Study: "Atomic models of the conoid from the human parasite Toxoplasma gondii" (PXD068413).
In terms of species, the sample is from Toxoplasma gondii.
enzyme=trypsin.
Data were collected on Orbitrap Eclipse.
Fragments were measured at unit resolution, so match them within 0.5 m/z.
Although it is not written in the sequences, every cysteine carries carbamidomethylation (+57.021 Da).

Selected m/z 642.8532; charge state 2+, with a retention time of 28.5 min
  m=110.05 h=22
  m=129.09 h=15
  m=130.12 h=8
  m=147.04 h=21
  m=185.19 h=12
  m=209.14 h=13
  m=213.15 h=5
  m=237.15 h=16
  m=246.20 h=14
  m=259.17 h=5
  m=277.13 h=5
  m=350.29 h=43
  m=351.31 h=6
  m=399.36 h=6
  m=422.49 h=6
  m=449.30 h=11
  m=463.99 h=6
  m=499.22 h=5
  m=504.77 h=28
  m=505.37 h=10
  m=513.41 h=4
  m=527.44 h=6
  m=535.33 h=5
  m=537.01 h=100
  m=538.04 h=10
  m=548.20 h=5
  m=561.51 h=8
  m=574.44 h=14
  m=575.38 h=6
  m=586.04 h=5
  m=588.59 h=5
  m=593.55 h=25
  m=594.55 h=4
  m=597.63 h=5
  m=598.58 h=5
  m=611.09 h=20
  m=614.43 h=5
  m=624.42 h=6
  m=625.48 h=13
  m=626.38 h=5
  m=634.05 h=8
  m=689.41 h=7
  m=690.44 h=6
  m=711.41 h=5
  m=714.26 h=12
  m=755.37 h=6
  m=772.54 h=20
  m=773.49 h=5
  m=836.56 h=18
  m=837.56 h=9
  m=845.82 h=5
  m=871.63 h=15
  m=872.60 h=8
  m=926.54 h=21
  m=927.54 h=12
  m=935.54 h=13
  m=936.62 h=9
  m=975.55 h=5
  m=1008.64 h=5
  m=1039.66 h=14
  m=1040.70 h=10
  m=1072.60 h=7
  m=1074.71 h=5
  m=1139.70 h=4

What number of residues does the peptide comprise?
The peptide is 11 residues long.

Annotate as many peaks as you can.
147.04 y1
246.20 y2
574.44 y5
689.41 y6
836.56 y7
935.54 y8
1072.60 y9
537.01 y9++
593.55 y10++
213.15 b2
350.29 b3
449.30 b4
711.41 b6
926.54 b8
1039.66 b9
129.09 y1-H2O
185.19 a2
634.05 prec-H2O++
110.05 imm. H
351.31 b3 iso1
575.38 y5 iso1
837.56 y7 iso1
927.54 b8 iso1
936.62 y8 iso1
1040.70 b9 iso1

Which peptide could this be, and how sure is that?
VLHVM[Oxidation]DSQLVK
Certainty: 99%
Next best: none

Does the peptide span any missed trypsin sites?
None.

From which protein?
Uncharacterized protein (TGME49_221510, A0A125YPT9), residues 87 to 97.

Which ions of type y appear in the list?
y1, y2, y5, y6, y7, y8, y9 and y10.